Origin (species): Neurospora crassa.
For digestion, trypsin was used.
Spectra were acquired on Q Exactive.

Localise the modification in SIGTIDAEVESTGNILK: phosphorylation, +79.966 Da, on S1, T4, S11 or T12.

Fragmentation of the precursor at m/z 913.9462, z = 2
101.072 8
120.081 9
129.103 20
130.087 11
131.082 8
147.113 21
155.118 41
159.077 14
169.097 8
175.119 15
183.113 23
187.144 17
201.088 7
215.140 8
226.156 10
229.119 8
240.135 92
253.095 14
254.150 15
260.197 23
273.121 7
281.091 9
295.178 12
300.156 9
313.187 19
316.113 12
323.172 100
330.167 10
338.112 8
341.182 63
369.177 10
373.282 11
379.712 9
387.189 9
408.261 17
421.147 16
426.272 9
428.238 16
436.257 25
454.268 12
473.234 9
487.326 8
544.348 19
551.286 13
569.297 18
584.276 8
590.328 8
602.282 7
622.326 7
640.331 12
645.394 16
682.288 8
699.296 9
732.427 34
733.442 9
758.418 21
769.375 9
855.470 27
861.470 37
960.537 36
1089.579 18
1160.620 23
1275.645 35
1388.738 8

Judged by b2 at 281.091 and b3 at 338.112, the fit is to S1 and not to T4. Modification at S1 explains y8 at 861.470, y9 at 960.537 and y12 at 1275.645; modification at S11 does not. Looking at y8 at 861.470, y9 at 960.537 and y12 at 1275.645, the match is with S1, not with T12. The site is S1, that is, S[+79.9663]IGTIDAEVESTGNILK.

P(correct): 99%
Interpreted peaks: {"y1": 147.113, "y2": 260.197, "y3": 373.282, "y4": 487.326, "y5": 544.348, "y6": 645.394, "y7": 732.427, "y8": 861.470, "y9": 960.537, "y10": 1089.579, "y11": 1160.620, "y12": 1275.645, "y13": 1388.738, "b2": 281.091, "b3": 338.112, "y1-H2O": 129.103, "y1-NH3": 130.087, "b2-H3PO4": 183.113, "b3-H3PO4": 240.135, "b4-H3PO4": 341.182, "b4-H2O": 421.147, "b5-H3PO4": 454.268, "b6-H3PO4": 569.297, "b7-H3PO4": 640.331, "b8-H3PO4": 769.375, "a2": 253.095, "internal GT-CO": 131.082, "internal GT": 159.077, "internal TI-CO": 187.144, "internal AE": 201.088, "internal TI": 215.140, "internal ID": 229.119, "internal TGN": 273.121, "internal IDA": 300.156, "internal DAE": 316.113, "internal TID": 330.167, "internal GTID": 387.189}